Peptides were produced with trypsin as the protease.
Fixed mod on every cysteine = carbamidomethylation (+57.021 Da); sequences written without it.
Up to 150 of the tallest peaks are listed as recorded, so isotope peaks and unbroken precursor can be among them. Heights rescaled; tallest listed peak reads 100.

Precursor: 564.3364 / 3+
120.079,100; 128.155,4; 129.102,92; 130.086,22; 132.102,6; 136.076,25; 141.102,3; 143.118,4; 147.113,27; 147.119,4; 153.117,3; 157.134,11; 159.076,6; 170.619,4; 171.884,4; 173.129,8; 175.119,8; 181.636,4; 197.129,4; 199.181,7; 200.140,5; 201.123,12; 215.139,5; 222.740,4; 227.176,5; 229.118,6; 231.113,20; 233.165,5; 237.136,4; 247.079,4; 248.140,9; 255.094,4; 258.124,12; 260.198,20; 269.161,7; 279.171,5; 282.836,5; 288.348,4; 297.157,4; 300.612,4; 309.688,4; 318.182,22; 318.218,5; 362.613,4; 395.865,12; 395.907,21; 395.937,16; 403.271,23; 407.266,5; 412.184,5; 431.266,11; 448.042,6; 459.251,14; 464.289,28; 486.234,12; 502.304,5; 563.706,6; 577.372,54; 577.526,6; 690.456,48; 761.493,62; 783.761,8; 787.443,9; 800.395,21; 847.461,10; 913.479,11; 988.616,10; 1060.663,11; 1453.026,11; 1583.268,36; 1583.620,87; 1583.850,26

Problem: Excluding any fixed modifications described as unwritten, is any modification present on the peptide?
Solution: Nope.

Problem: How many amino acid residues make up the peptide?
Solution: 15 residues long.

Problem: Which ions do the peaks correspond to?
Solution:
* 147.11 = y1 +K
* 260.20 = y2 +I
* 407.27 = y3 +F
* 464.29 = y4 +G
* 577.37 = y5 +L
* 690.46 = y6 +I
* 761.49 = y7 +A
* 988.62 = y9 +NI
* 129.10 = y1-H2O
* 130.09 = y1-NH3
* 258.12 = b2-H2O
* 486.23 = b4-H2O
* 800.40 = b7-NH3
* 913.48 = b8-NH3
* 248.14 = a2
* 199.18 = int(IL-CO)
* 200.14 = int(KA)
* 201.12 = int(ID-CO)
* 227.18 = int(IL)
* 229.12 = int(ID)
* 318.18 = int(LGF)
* 431.27 = int(ILGF)
* 120.08 = imm F

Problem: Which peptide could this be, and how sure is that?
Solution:
  QFIDKANIAILGFIK, 0.99

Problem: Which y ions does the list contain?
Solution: y1, y2, y3, y4, y5, y6, y7 and y9.

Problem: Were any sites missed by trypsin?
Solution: The chain stayed uncut after K5, which makes 1.